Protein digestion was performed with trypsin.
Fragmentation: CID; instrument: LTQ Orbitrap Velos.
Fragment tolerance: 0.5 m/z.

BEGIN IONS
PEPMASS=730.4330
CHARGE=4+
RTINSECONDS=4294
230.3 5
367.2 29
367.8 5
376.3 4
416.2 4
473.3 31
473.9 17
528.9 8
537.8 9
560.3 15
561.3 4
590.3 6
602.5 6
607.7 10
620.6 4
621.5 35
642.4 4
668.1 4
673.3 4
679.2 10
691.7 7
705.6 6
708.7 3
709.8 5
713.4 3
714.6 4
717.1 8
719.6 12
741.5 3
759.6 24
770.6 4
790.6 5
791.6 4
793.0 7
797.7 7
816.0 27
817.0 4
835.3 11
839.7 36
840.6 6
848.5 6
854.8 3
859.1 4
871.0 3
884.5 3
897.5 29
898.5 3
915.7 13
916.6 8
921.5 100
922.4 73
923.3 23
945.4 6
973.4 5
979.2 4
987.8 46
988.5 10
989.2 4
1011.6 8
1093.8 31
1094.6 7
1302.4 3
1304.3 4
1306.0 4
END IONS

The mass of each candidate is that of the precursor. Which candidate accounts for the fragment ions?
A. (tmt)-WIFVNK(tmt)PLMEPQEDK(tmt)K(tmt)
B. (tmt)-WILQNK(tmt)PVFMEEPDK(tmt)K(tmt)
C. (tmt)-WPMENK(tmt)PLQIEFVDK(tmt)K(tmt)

(tmt)-WILQNK(tmt)PVFMEEPDK(tmt)K(tmt), labeled B. In terms of matched b and y ions, the counts are 9 for A, 28 for B and 9 for C.

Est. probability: 0.99
Peak assignments: 376.3: y1+; 367.2: y2++; 848.5: y3+; 473.3: y4++; 537.8: y5++; 602.5: y6++; 741.5: y8++; 839.7: y10++; 560.3: y10+++; 679.2: y11+++; 835.3: y15+++; 416.2: b1+; 642.4: b3+; 770.6: b4+; 884.5: b5+; 621.5: b6++; 719.6: b8++; 793.0: b9++; 987.8: b12++; 1093.8: b14++